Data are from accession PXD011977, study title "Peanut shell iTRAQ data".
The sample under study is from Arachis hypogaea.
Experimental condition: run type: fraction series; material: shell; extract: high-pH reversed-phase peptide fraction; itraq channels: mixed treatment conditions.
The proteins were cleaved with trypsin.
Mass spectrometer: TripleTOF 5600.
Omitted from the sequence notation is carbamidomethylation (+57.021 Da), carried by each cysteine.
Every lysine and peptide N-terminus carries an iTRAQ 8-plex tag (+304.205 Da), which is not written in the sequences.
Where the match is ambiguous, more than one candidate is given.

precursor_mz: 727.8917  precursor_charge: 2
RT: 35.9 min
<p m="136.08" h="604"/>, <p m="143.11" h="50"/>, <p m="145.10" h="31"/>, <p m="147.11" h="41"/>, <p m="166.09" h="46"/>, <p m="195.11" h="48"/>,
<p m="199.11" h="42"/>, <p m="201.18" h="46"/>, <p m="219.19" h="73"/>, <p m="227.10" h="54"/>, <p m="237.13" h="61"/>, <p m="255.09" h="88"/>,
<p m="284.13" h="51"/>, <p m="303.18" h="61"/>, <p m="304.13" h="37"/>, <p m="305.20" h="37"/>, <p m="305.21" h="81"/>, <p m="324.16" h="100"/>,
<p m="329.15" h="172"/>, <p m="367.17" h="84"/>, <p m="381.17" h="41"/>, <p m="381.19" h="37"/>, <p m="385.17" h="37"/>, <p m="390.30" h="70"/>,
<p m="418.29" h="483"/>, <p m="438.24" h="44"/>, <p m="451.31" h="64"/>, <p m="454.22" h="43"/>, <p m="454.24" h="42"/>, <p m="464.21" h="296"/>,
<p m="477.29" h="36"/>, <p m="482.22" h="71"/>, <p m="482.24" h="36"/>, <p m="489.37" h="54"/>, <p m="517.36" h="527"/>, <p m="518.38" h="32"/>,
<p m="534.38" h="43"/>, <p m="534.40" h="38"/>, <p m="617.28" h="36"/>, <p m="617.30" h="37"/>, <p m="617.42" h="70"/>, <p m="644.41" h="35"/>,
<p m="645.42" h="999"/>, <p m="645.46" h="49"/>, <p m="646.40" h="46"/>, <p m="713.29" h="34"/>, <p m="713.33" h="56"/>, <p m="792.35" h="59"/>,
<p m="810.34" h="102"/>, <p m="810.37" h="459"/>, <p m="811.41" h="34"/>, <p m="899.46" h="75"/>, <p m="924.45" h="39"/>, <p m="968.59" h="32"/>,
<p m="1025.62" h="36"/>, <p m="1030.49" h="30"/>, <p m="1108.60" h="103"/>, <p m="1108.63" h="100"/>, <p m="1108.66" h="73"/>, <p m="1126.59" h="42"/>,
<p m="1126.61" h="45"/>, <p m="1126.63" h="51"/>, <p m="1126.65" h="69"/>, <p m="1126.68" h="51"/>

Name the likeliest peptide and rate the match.
1) LVQPPEGTYF (prob. 99%)

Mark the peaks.
y1 +F	166.09
y2 +Y	329.15
y6	713.33
y7 +P	810.37
b1 +L	418.29
b2 +V	517.36
b3 +Q	645.42
b6 +PPE	968.59
b8 +GT	1126.65
y7-18	792.35
b8-18	1108.63
a1	390.30
a2	489.37
a3	617.42
PP internal	195.11
PE-28 internal	199.11
PE internal	227.10
PEG internal	284.13
PPE internal	324.16
PEGT internal	385.17
immonium Y	136.08

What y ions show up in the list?
y1, y2, y6 and y7.

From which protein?
UBC core domain-containing protein (Ahy_A02g005656, A0A445E7J6), residues 137 to 146.